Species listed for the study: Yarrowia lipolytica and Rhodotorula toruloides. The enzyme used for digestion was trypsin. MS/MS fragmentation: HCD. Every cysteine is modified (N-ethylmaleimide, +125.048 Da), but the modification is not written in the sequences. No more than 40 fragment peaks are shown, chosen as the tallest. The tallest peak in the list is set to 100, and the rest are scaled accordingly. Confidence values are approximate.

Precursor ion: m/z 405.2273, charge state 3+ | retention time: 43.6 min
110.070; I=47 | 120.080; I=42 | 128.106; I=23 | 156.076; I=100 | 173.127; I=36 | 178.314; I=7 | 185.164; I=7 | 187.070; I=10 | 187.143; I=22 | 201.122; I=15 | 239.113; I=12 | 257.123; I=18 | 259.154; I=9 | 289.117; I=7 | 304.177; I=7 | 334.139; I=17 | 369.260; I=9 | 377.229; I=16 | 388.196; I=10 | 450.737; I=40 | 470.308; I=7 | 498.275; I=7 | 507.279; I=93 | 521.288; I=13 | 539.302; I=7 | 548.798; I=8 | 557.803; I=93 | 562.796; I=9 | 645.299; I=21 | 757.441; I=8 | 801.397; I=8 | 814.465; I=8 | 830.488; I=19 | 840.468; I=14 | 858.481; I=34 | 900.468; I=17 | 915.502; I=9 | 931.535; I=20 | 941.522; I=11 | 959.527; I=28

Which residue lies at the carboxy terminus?
Histidine (H).

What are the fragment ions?
156.076 y1, 257.123 y2, 645.299 y6, 801.397 y7, 900.468 y8, 450.737 y8++, 507.279 y9++, 557.803 y10++, 201.122 b2, 239.113 y2-H2O, 498.275 y9-H2O++, 548.798 y10-H2O++, 521.288 b10-NH3++, 173.127 a2, 369.260 int LVR, 470.308 int TLVR, 110.070 imm(H), 120.080 imm(F)

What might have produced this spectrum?
VTLVRPGFSTH [very high, 99%]